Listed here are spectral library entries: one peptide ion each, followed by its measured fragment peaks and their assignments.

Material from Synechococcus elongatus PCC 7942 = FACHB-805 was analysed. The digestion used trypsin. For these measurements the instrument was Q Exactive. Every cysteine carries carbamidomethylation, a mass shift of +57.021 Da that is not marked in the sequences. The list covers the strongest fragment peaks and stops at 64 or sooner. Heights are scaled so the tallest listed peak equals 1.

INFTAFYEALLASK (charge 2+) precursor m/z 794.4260
```
120.081 / 0.679 <imm. F>
129.102 / 0.108 <y(1)-H2O>
130.086 / 0.048 <y(1)-NH3>
136.076 / 0.153 <imm. Y>
141.102 / 0.068
147.076 / 0.043
147.113 / 0.116 <y(1)>
157.133 / 0.057 <AL-CO internal>
159.092 / 0.114
173.092 / 0.051 <TA internal>
176.107 / 0.052
183.113 / 0.230
185.128 / 0.064 <AL internal>
200.139 / 0.113 <a(2)>
201.087 / 0.050 <EA internal>
211.107 / 0.220 <b(2)-NH3>
216.134 / 0.053 <y(2)-H2O>
219.113 / 0.061 <AF internal>
221.129 / 0.089 <FT-CO internal>
228.134 / 1.000 <b(2)>
231.112 / 0.122 <FT-H2O internal>
234.124 / 0.176 <NF-CO internal>
234.145 / 0.270 <y(2)>
249.122 / 0.098 <FT internal>
262.118 / 0.158 <NF internal>
283.144 / 0.105 <FY-CO internal>
293.112 / 0.075 <YE internal>
298.212 / 0.065 <ALL internal>
302.149 / 0.104 <FTA-H2O internal>
305.182 / 0.240 <y(3)>
311.138 / 0.077 <FY internal>
314.170 / 0.059 <EAL internal>
320.159 / 0.069 <FTA internal>
328.128 / 0.073
330.181 / 0.047
345.155 / 0.190 <NFT-H2O internal>
346.139 / 0.064 <YEA-H2O internal>
363.166 / 0.064 <NFT internal>
364.149 / 0.185 <YEA internal>
375.203 / 0.148 <b(3)>
399.165 / 0.058
416.193 / 0.096
417.174 / 0.029
418.266 / 0.259 <y(4)>
434.203 / 0.028 <NFTA internal>
440.180 / 0.060 <FYE internal>
441.212 / 0.095
477.233 / 0.052 <YEAL internal>
511.218 / 0.147 <AFYE internal>
531.350 / 0.134 <y(5)>
582.257 / 0.084
596.306 / 0.050
602.388 / 0.124 <y(6)>
624.302 / 0.059
665.291 / 0.069
695.337 / 0.095
731.428 / 0.101 <y(7)>
796.383 / 0.058
808.421 / 0.061
894.491 / 0.157 <y(8)>
1041.562 / 0.173 <y(9)>
1112.600 / 0.125 <y(10)>
1213.654 / 0.091 <y(11)>
```
Probability correct: 99%

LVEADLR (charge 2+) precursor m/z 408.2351
```
101.071 / 0.050
102.055 / 0.084 <imm. E>
110.072 / 0.133
112.016 / 0.055
112.087 / 0.074 <imm. R-NH3>
115.087 / 0.150
116.071 / 0.068
120.081 / 0.788
127.086 / 0.054
129.102 / 0.156
130.086 / 0.067
136.076 / 0.159
143.081 / 0.075
143.118 / 0.072
155.081 / 0.058
156.113 / 0.030
157.133 / 0.092
158.092 / 0.169 <y(1)-NH3>
159.091 / 0.054
167.081 / 0.083
173.092 / 0.030
173.128 / 0.071
175.119 / 0.544 <y(1)>
185.128 / 0.059
185.165 / 0.867 <a(2)>
187.144 / 0.054
201.123 / 0.073 <VE-CO internal>
213.159 / 0.084 <b(2)>
217.133 / 0.088
229.118 / 0.068 <VE internal>
240.134 / 0.030
271.176 / 0.102 <y(2)-NH3>
288.203 / 1.000 <y(2)>
312.166 / 0.057
316.113 / 0.032 <EAD internal>
334.162 / 0.052
375.199 / 0.047
386.215 / 0.612
474.266 / 0.130 <y(4)>
488.281 / 0.081
501.241 / 0.080
559.318 / 0.070
570.263 / 0.449
585.297 / 0.059 <y(5)-H2O>
603.309 / 0.418 <y(5)>
667.315 / 0.077
702.378 / 0.153 <y(6)>
718.389 / 0.056
```
Probability correct: 98%

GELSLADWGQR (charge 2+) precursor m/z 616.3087
```
101.071 / 0.119 <imm. Q>
102.055 / 0.222 <imm. E>
110.072 / 0.111
115.087 / 0.080
120.081 / 0.254
129.102 / 0.169
133.061 / 0.072
136.076 / 0.153
141.066 / 0.267
143.081 / 0.060
143.118 / 0.094
147.113 / 0.097
157.134 / 0.086 <LA-CO internal>
159.076 / 0.461 <a(2)>
159.091 / 0.126 <imm. W>
169.133 / 0.074
171.113 / 0.206
173.128 / 0.323 <LS-CO internal>
175.119 / 0.378 <y(1)>
183.113 / 0.068 <LS-H2O internal>
183.149 / 0.094
185.128 / 0.103 <LA internal>
185.165 / 0.598
186.087 / 0.078 <GQ internal>
187.071 / 0.804 <b(2)>
187.144 / 0.067
197.128 / 0.093
199.108 / 0.088
201.087 / 0.102
201.123 / 0.339 <LS internal>
213.087 / 0.074
213.160 / 0.294
215.139 / 0.105 <EL-CO internal>
218.059 / 0.080
223.107 / 0.066
226.118 / 0.099
234.144 / 0.068
243.133 / 0.071 <EL internal>
254.149 / 0.066
255.133 / 0.070
272.124 / 0.095
272.160 / 0.064 <a(3)>
284.196 / 0.103
286.138 / 0.086
296.196 / 0.100
300.155 / 0.145 <b(3)>
326.145 / 0.078
343.172 / 0.074 <y(3)-NH3>
360.198 / 0.183 <y(3)>
369.176 / 0.171 <b(4)-H2O>
387.187 / 0.107 <b(4)>
434.260 / 0.062
529.251 / 0.075 <y(4)-NH3>
546.278 / 1.000 <y(4)>
634.339 / 0.098
661.304 / 0.289 <y(5)>
732.341 / 0.625 <y(6)>
747.423 / 0.078
789.446 / 0.095
845.425 / 0.322 <y(7)>
932.457 / 0.613 <y(8)>
936.514 / 0.089
1018.540 / 0.159
1045.539 / 0.121 <y(9)>
```
Probability correct: 99%

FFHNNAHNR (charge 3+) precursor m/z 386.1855
```
103.055 / 0.058
110.072 / 0.660 <imm. H>
112.087 / 0.017 <imm. R-NH3>
120.081 / 1.000 <imm. F>
129.102 / 0.031
136.076 / 0.017
143.118 / 0.037
147.113 / 0.032
157.134 / 0.051
158.092 / 0.035 <y(1)-NH3>
166.061 / 0.048
175.119 / 0.134 <y(1)>
181.108 / 0.021 <AH-CO internal>
187.144 / 0.016
192.076 / 0.018
197.128 / 0.018
201.123 / 0.022
207.087 / 0.036
209.103 / 0.061 <AH internal>
212.118 / 0.019
213.614 / 0.035 <y(3) 2+>
229.093 / 0.017 <NN internal>
234.098 / 0.017
235.082 / 0.033
252.109 / 0.072 <HN internal>
254.124 / 0.014
255.109 / 0.014
257.139 / 0.027 <FH-CO internal>
262.139 / 0.034
267.149 / 0.068 <a(2)>
268.108 / 0.041
272.136 / 0.030 <y(2)-NH3>
285.135 / 0.070 <FH internal>
288.139 / 0.047 <y(7) 3+>
289.162 / 0.088 <y(2)>
292.679 / 0.018
303.177 / 0.018
348.142 / 0.021
361.219 / 0.019
369.171 / 0.016
409.194 / 0.024 <y(3)-NH3>
423.191 / 0.019 <y(7)-NH3 2+>
426.220 / 0.068 <y(3)>
430.277 / 0.022
431.705 / 0.069 <y(7) 2+>
437.189 / 0.030 <HNNA internal>
450.725 / 0.015
474.303 / 0.035
489.257 / 0.019
497.257 / 0.044 <y(4)>
559.319 / 0.051
560.294 / 0.021
594.274 / 0.014 <y(5)-NH3>
602.363 / 0.037
611.300 / 0.059 <y(5)>
660.369 / 0.044
673.400 / 0.034
708.319 / 0.041 <y(6)-NH3>
725.344 / 0.137 <y(6)>
736.313 / 0.028
```
Probability correct: 99%

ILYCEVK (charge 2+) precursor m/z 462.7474
```
102.055 / 0.060 <imm. E>
110.071 / 0.090
115.087 / 0.025
120.081 / 0.080
129.066 / 0.053
129.102 / 0.228 <y(1)-H2O>
130.086 / 0.146 <y(1)-NH3>
133.043 / 0.090 <imm. C(cam)>
136.076 / 0.496 <imm. Y>
147.113 / 0.237 <y(1)>
157.133 / 0.060
175.119 / 0.136
181.097 / 0.161
183.149 / 0.137
199.072 / 0.082
199.180 / 1.000 <a(2)>
201.123 / 0.047
211.144 / 0.063
227.175 / 0.173 <b(2)>
233.092 / 0.134
240.098 / 0.125
246.181 / 0.316 <y(2)>
249.159 / 0.139 <LY-CO internal>
262.085 / 0.085 <CE-CO internal>
277.154 / 0.060 <LY internal>
290.080 / 0.334 <CE internal>
296.106 / 0.059 <YC-CO internal>
304.161 / 0.058
307.075 / 0.080
311.134 / 0.066
324.101 / 0.411 <YC internal>
357.213 / 0.239 <y(3)-H2O>
359.027 / 0.109
362.134 / 0.275
375.223 / 0.144 <y(3)>
389.149 / 0.173 <CEV internal>
437.185 / 0.092 <LYC internal>
453.144 / 0.540 <YCE internal>
456.294 / 0.085
475.217 / 0.047
524.216 / 0.051
530.257 / 0.191
535.254 / 0.327 <y(4)>
543.323 / 0.065
552.211 / 0.089 <YCEV internal>
566.226 / 0.061 <LYCE internal>
614.360 / 0.053
698.317 / 0.698 <y(5)>
740.392 / 0.078
811.401 / 0.331 <y(6)>
```
Probability correct: 99%